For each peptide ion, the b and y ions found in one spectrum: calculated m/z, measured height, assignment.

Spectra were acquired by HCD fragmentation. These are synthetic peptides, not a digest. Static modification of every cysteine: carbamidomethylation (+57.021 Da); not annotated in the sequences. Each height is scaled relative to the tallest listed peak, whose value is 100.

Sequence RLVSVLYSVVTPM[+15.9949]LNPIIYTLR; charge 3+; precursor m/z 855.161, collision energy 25
175.119 3 y(1)
288.203 2 y(2)
389.251 5 y(3)
416.258 4 b(7)(2+)
438.271 6 y(7)(2+)
459.774 8 b(8)(2+)
495.293 3 y(8)(2+)
509.308 11 b(9)(2+)
552.314 12 y(4)
555.361 5 b(5)
558.842 18 b(10)(2+)
609.366 39 b(11)(2+)
665.398 7 y(5)
668.445 11 b(6)
673.879 100 y(11)(2+)
724.403 36 y(12)(2+)
731.410 3 b(13)(2+)
773.937 2 y(13)(2+)
778.482 2 y(6)
787.952 2 b(14)(2+)
831.509 9 b(7)
844.974 3 b(15)(2+)
875.535 32 y(7)
918.541 13 b(8)
989.578 15 y(8)
1006.584 2 b(18)(2+)
1017.609 29 b(9)
1102.662 7 y(9)
1116.678 22 b(10)
1217.725 46 b(11)
1249.697 2 y(10)
1346.750 54 y(11)
1447.798 13 y(12)
1546.866 3 y(13)

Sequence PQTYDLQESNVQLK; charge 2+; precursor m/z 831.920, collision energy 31
147.113 13 y(1)
226.119 100 b(2)
260.197 21 y(2)
327.166 42 b(3)
388.255 20 y(3)
487.324 13 y(4)
490.230 6 b(4)
601.367 11 y(5)
605.257 30 b(5)
688.399 29 y(6)
718.341 8 b(6)
783.394 3 y(13)(2+)
817.441 30 y(7)
846.399 8 b(7)
945.500 27 y(8)
975.442 6 b(8)
1058.584 31 y(9)
1062.474 3 b(9)
1173.611 29 y(10)
1176.517 6 b(10)
1275.585 5 b(11)
1336.674 23 y(11)
1403.644 2 b(12)
1437.722 45 y(12)
1565.781 2 y(13)

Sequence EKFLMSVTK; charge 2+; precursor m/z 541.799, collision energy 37
147.113 46 y(1)
248.160 100 y(2)
258.145 16 b(2)
347.229 25 y(3)
405.213 29 b(3)
434.261 61 y(4)
477.278 8 y(8)(2+)
518.297 2 b(4)
565.301 72 y(5)
649.338 1 b(5)
678.385 57 y(6)
736.370 1 b(6)
825.454 71 y(7)
835.438 3 b(7)
953.549 1 y(8)

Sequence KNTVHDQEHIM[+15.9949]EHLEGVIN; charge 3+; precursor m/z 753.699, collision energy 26
133.061 80 y(1)
243.145 4 b(2)
246.145 62 y(2)
443.261 4 b(4)
531.277 3 y(5)
545.257 6 b(9)(2+)
580.320 5 b(5)
601.799 7 b(10)(2+)
695.347 11 b(6)
739.838 4 b(12)(2+)
808.368 20 b(13)(2+)
864.910 20 b(14)(2+)
929.431 23 b(15)(2+)
952.448 4 b(8)
957.942 46 b(16)(2+)
958.452 34 y(16)(2+)
1007.476 100 b(17)(2+)
1057.498 6 y(9)
1064.018 28 b(18)(2+)
1065.997 7 y(18)(2+)

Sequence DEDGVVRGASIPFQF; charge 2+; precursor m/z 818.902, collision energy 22
166.086 2 y(1)
245.077 1 b(2)
294.145 13 y(2)
360.104 1 b(3)
417.125 1 b(4)
441.213 1 y(3)
516.194 2 b(5)
538.266 89 y(4)
550.273 1 b(11)(2+)
598.799 3 b(12)(2+)
615.262 1 b(6)
651.350 3 y(5)
672.333 2 b(13)(2+)
736.362 20 b(14)(2+)
738.382 1 y(6)
771.363 2 b(7)
828.385 1 b(8)
866.441 1 y(8)
899.422 4 b(9)
986.454 4 b(10)
1022.542 1 y(9)
1099.538 100 b(11)
1121.610 2 y(10)
1196.591 1 b(12)
1343.659 8 b(13)

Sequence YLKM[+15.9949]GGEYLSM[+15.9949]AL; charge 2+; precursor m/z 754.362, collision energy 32
132.102 31 y(1)
203.139 62 y(2)
277.155 48 b(2)
350.174 57 y(3)
398.189 5 b(7)(2+)
405.250 14 b(3)
437.206 47 y(4)
479.721 24 b(8)(2+)
536.263 16 b(9)(2+)
550.291 10 y(5)
552.285 26 b(4)
579.779 23 b(10)(2+)
609.307 7 b(5)
653.296 13 b(11)(2+)
666.328 13 b(6)
688.815 4 b(12)(2+)
713.354 16 y(6)
795.371 100 b(7)
958.434 54 b(8)
1071.518 40 b(9)
1158.550 17 b(10)
1231.570 15 y(11)
1305.585 4 b(11)

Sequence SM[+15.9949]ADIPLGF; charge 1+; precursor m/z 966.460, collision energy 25
166.086 1 y(1)
223.108 1 y(2)
235.075 4 b(2)
306.112 2 b(3)
336.192 2 y(3)
421.139 23 b(4)
433.245 100 y(4)
534.223 20 b(5)
546.329 4 y(5)
631.276 3 b(6)
661.356 1 y(6)
732.393 1 y(7)
744.360 4 b(7)
801.381 3 b(8)

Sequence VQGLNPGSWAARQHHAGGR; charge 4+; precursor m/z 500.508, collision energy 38
175.119 25 y(1)
228.134 19 b(2)
249.133 14 y(5)(2+)
285.156 12 b(3)
289.162 5 y(3)
354.188 4 y(10)(3+)
360.199 19 y(4)
464.233 7 y(13)(3+)
495.260 12 y(9)(2+)
496.584 41 y(14)(3+)
497.258 22 y(5)
530.779 29 y(10)(2+)
547.278 4 b(15)(3+)
619.325 6 b(12)(2+)
623.819 19 y(11)(2+)
634.317 8 y(6)
667.335 30 y(12)(2+)
695.845 53 y(13)(2+)
744.372 100 y(14)(2+)
762.375 7 y(7)
801.393 21 y(15)(2+)

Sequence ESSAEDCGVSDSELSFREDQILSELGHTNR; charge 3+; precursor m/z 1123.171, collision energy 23
175.119 3 y(1)
217.082 2 b(2)
289.162 2 y(2)
304.114 4 b(3)
375.151 7 b(4)
390.210 5 y(3)
457.228 2 y(8)(2+)
504.194 7 b(5)
513.770 4 y(9)(2+)
527.268 4 y(4)
570.312 2 y(10)(2+)
584.290 13 y(5)
619.221 10 b(6)
634.341 9 y(11)(2+)
697.374 8 y(6)
779.251 5 b(7)
826.417 5 y(7)
834.427 8 y(14)(2+)
836.273 4 b(8)
907.961 9 y(15)(2+)
913.449 22 y(8)
935.341 9 b(9)
951.477 25 y(16)(2+)
1008.019 15 y(17)(2+)
1022.373 2 b(10)
1026.533 14 y(9)
1072.540 8 y(18)(2+)
1116.056 36 y(19)(2+)
1137.400 4 b(11)
1139.617 3 y(10)
1171.490 2 b(21)(2+)
1173.570 20 y(20)(2+)
1217.086 100 y(21)(2+)
1228.032 2 b(22)(2+)
1266.620 13 y(22)(2+)
1295.131 52 y(23)(2+)
1375.146 35 y(24)(2+)
1432.659 48 y(25)(2+)
1489.651 2 b(27)(2+)
1497.181 26 y(26)(2+)
1532.699 6 y(27)(2+)
1540.175 1 b(28)(2+)
1576.215 3 y(28)(2+)

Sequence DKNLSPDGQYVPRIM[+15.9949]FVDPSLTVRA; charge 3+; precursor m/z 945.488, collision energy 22
244.129 11 b(2)
358.172 7 b(3)
471.256 26 b(4)
558.288 33 b(5)
743.441 55 y(7)
770.368 11 b(7)
809.443 36 y(14)(2+)
858.977 9 y(15)(2+)
1033.049 28 y(18)(2+)
1046.512 72 b(18)(2+)
1139.089 100 y(20)(2+)
1182.604 49 y(21)(2+)
1296.168 9 y(23)(2+)

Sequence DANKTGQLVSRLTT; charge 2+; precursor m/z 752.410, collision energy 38
120.066 3 y(1)
187.071 36 b(2)
221.113 5 y(2)
301.114 15 b(3)
334.197 1 y(3)
429.209 7 b(4)
464.248 1 b(9)(2+)
490.298 9 y(4)
530.257 21 b(5)
538.309 1 y(10)(2+)
577.330 36 y(5)
585.815 6 b(11)(2+)
587.278 3 b(6)
602.356 10 y(11)(2+)
642.357 4 b(12)(2+)
659.378 4 y(12)(2+)
676.399 32 y(6)
692.881 1 b(13)(2+)
694.896 2 y(13)(2+)
715.337 2 b(7)
789.483 32 y(7)
828.421 1 b(8)
917.541 13 y(8)
927.489 1 b(9)
974.563 100 y(9)
1075.611 93 y(10)
1203.706 10 y(11)
1317.749 2 y(12)

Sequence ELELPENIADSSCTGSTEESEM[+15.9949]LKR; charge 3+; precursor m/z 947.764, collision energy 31
175.119 24 y(1)
243.134 75 b(2)
303.214 6 y(2)
372.177 100 b(3)
390.208 2 y(6)(2+)
416.298 4 y(3)
485.261 8 b(4)
519.250 2 y(8)(2+)
563.333 5 y(4)
569.774 2 y(9)(2+)
613.290 3 y(10)(2+)
641.801 4 y(11)(2+)
692.325 4 y(12)(2+)
772.340 7 y(13)(2+)
779.408 11 y(6)
815.856 5 y(14)(2+)
825.399 2 b(7)
859.372 11 y(15)(2+)
908.451 9 y(7)
916.885 12 y(16)(2+)
938.483 3 b(8)
952.404 31 y(17)(2+)
1008.946 6 y(18)(2+)
1037.493 9 y(8)
1065.968 15 y(19)(2+)
1130.489 9 y(20)(2+)
1138.541 15 y(9)
1179.015 84 y(21)(2+)
1225.573 5 y(10)
1235.557 9 y(22)(2+)
1282.594 14 y(11)
1300.078 4 y(23)(2+)
1383.642 6 y(12)
1543.673 5 y(13)
1630.705 4 y(14)
1717.737 8 y(15)
1832.764 6 y(16)
1903.801 4 y(17)